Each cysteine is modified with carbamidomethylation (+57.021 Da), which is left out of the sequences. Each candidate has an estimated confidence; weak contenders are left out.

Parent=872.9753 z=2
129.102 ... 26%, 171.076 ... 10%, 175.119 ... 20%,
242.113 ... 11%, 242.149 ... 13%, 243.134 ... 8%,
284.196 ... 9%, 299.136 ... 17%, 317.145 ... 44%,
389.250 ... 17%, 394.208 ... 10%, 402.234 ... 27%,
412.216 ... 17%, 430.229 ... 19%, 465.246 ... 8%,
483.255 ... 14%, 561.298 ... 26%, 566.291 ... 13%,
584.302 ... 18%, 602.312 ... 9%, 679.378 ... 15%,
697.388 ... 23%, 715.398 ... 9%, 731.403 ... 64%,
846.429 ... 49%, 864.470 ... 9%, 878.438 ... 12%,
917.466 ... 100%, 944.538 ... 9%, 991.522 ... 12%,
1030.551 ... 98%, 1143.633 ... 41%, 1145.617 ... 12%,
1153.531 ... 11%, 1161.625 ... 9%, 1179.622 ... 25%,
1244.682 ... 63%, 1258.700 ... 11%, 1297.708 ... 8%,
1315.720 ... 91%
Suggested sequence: STAGIATLLADGLGDTIR [99%]
Calculated monoisotopic mass: 1743.9367 Da | Precursor error: -0.4 ppm | Explained intensity: 80% | Backbone bonds with an ion: 11 of 17 | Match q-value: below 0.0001 | Precursor neutral mass: 1743.936 Da
Peak annotations: b2-18 (171.076) | y1 (175.119) | b3-18 (242.113) | internal-AGI (242.149) | b4-18 (299.136) | b4 (317.145) | y3 (389.250) | a5 (402.234) | b5-18 (412.216) | b5 (430.229) | b6-18 (483.255) | y5 (561.298) | b7-18 (584.302) | b7 (602.312) | b8-18 (697.388) | b8 (715.398) | y7 (731.403) | y8 (846.429) | y9 (917.466) | y10 (1030.551) | y11 (1143.633) | y12 (1244.682) | y13-18 (1297.708) | y13 (1315.720)

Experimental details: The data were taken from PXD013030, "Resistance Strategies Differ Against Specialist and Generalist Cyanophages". Conditions of this sample: organism: Synechococcus; treatment: uninfected. The proteins were cleaved with trypsin. Mass spectrometer: Q Exactive. Fragmentation method: HCD.